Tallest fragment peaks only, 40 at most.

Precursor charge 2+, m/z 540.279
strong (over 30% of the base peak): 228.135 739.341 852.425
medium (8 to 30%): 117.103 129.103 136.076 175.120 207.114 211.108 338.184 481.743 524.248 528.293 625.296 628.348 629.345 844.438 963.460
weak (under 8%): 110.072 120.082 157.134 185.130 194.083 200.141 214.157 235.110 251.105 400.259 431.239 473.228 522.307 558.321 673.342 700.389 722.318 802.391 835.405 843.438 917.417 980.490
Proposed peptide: VQINTGEYR - almost certain
Modified residues: none; Theoretical neutral mass: 1078.5407 Da; Backbone bonds with an ion: 7 of 8; Precursor neutral mass: 1078.543 Da; Stretches of unproven order: G6-E7
Fragment ions: 175.120 = y1, 338.184 = y2, 524.248 = y4, 625.296 = y5, 739.341 = y6, 852.425 = y7, 980.490 = y8, 228.135 = b2, 722.318 = y6-NH3, 835.405 = y7-NH3, 963.460 = y8-NH3, 481.743 = y8-H2O++, 211.108 = b2-NH3, 200.141 = a2, 136.076 = Y immonium

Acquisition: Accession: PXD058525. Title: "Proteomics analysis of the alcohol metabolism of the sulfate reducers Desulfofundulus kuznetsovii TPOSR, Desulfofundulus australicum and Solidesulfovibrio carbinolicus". Recorded for this sample: material: cells; genotype: wild type; treatment: electron donor: methanol; dose: 20 mM; medium: sulfate basal medium with cobalt and vitamin B12; time: mid-exponential phase. Proteins were cut into peptides with trypsin. MS instrument: Orbitrap Exploris 480 | fragmentation: HCD.